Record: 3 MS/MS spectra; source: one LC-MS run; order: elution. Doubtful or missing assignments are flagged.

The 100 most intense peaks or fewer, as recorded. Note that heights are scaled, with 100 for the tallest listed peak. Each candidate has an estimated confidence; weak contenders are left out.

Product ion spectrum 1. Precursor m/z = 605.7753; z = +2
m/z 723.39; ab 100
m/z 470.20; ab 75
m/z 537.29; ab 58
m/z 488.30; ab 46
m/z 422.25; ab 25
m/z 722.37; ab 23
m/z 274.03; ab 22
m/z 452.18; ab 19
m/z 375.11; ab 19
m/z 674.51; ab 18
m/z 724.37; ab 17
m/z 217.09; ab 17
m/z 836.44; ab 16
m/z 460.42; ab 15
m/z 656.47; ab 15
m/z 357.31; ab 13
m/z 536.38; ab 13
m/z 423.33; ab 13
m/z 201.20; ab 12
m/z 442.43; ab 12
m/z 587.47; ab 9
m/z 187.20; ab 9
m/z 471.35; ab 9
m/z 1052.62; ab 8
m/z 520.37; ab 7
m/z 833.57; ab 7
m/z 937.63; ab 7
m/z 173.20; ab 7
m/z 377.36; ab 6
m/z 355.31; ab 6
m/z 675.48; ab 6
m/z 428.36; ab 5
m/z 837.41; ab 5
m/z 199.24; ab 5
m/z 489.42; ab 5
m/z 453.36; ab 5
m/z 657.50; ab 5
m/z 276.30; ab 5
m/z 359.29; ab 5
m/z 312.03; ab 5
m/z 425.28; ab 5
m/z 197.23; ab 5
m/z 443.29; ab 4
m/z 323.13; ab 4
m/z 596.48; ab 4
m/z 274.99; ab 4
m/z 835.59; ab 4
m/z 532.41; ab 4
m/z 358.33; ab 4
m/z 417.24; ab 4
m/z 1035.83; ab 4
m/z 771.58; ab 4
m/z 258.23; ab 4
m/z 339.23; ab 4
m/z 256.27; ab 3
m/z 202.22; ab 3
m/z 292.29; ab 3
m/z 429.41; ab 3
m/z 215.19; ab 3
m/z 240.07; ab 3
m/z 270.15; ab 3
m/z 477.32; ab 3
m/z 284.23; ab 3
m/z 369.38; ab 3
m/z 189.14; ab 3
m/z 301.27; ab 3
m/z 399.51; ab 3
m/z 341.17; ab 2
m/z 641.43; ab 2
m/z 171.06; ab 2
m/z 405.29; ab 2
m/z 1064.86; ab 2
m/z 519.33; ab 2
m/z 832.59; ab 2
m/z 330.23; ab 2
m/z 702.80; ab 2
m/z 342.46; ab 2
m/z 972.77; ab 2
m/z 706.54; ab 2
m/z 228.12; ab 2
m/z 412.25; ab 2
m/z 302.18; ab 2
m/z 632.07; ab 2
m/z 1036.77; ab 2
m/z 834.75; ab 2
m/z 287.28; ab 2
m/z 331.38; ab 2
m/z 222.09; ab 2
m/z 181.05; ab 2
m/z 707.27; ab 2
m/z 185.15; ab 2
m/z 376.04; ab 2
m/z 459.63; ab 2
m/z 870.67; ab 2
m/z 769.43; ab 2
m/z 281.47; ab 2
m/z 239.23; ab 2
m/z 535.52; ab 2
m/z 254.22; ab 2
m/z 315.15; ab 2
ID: SADTLWN[+0.9840]M[+15.9949]QK 55%; or SADTLWNM[+15.9949]Q[+0.9840]K 40%
Annotation (top candidate):
258.23 y2-NH3
274.03 b3
357.31 b4-H2O
358.33 b4-H2O isotope
375.11 b4
376.04 b4 isotope
422.25 y3
470.20 b5-H2O
471.35 b5-H2O isotope
488.30 b5
489.42 b5 isotope
537.29 y4
656.47 b6-H2O
657.50 b6-H2O isotope
674.51 b6
675.48 b6 isotope
723.39 y5
724.37 y5 isotope
836.44 y6
837.41 y6 isotope
1052.62 y8

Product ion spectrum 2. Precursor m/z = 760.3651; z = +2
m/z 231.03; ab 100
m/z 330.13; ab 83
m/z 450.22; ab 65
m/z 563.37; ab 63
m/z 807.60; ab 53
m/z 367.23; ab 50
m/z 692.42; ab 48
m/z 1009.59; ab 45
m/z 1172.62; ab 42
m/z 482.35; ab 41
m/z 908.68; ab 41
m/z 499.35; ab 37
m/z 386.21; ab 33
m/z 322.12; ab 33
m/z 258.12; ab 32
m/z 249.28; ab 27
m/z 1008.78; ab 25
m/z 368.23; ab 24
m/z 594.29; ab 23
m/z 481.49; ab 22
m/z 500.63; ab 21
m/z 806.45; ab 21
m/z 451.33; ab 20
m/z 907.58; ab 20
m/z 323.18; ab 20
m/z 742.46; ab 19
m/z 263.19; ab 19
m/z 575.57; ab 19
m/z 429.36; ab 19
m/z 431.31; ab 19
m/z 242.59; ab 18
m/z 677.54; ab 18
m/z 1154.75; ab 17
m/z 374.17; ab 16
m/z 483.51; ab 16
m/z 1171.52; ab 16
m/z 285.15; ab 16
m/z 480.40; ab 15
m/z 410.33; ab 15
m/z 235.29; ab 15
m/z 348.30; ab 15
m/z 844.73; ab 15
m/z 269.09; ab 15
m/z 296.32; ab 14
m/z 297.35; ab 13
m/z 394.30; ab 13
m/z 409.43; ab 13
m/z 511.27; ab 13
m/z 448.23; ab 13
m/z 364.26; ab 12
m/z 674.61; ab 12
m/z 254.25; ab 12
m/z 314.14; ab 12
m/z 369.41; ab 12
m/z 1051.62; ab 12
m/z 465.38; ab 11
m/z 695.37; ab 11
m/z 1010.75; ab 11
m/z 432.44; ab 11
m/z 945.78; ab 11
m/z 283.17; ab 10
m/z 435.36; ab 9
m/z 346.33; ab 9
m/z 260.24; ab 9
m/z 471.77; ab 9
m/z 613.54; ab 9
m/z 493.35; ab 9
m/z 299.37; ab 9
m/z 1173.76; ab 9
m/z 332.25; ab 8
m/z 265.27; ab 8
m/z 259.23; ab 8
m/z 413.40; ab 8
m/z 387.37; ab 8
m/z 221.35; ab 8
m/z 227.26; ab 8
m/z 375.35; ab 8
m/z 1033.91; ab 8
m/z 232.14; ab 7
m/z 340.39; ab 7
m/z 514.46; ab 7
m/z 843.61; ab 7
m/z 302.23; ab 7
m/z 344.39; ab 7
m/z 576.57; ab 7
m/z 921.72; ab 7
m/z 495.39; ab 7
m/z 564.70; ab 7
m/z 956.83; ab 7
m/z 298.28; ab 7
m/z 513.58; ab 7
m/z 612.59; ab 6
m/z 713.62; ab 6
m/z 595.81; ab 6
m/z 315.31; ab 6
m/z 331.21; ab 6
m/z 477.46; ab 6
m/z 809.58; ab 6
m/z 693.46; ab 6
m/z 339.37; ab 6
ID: FTVYTTNELQM[+15.9949]R as its M+1 isotope 55%; or FTVYTTN[+0.9840]ELQM[+15.9949]R 30%
Annotation (top candidate):
231.03 b2-H2O
249.28 b2
322.12 y2
330.13 b3-H2O
348.30 b3
450.22 y3
451.33 y3 isotope
493.35 b4-H2O
511.27 b4
563.37 y4
594.29 b5-H2O
612.59 b5
692.42 y5
693.46 y5 isotope
695.37 b6-H2O
713.62 b6
806.45 y6
809.58 b7-H2O
907.58 y7
1051.62 b9-H2O
1171.52 y9

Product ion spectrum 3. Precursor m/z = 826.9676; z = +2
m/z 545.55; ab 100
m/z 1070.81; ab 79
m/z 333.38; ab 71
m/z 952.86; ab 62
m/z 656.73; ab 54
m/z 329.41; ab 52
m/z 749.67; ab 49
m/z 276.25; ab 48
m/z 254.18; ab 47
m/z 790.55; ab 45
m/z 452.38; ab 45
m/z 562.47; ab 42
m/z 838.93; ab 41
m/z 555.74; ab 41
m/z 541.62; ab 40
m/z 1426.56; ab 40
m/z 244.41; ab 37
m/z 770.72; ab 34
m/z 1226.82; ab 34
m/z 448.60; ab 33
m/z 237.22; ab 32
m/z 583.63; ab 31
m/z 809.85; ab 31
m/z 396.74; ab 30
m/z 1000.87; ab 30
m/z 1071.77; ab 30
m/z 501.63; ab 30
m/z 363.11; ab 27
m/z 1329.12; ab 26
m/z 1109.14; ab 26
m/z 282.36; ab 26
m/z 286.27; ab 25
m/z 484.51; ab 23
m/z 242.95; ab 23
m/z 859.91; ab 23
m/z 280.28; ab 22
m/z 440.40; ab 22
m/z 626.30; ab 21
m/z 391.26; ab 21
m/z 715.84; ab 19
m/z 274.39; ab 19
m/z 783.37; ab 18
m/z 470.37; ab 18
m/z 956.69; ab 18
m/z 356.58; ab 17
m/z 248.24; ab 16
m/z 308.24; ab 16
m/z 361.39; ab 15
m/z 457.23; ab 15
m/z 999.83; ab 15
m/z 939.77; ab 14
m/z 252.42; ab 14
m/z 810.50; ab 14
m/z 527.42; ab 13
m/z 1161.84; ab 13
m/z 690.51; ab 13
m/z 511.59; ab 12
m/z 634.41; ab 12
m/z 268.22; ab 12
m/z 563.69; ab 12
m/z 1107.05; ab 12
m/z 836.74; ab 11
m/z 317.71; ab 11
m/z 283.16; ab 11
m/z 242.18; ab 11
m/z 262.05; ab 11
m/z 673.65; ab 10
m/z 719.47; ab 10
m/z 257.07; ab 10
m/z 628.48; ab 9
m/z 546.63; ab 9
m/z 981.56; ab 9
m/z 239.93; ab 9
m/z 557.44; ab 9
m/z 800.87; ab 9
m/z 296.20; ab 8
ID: ILVTGVAYYQPSLTK 99%
Chemical formula: C78H125N17O22
Monoisotopic mass: 1651.9185 Da
Bond coverage: 11 of 14
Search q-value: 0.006
Order not shown by the fragments: L2-T4, T14-K15
Annotation:
248.24 y2
361.39 y3
448.60 y4
484.51 b5
545.55 y5
546.63 y5 isotope
583.63 b6
673.65 y6
770.72 y14²⁺
836.74 y7
999.83 y8
1070.81 y9
1071.77 y9 isotope
1226.82 y11

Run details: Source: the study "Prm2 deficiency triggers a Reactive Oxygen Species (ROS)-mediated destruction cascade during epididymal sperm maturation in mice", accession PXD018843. Taxonomy: Mus musculus. The study asks how loss of protamine 2 causes secondary sperm defects in mice. Epididymal sperm proteomes of Prm2-deficient, heterozygous and wild-type males were compared by label-free quantitative proteomics. Sperm lysed in RIPA with DTT; SDS-PAGE, lanes cut into 12 fractions, in-gel tryptic digestion; nanoAcquity LC on HSS-T3 C18 column coupled to LTQ Orbitrap Elite; label-free quantification. Digested with trypsin. These are CID spectra acquired on LTQ Orbitrap Elite. Fragments were measured at unit resolution, so match them within 0.5 m/z.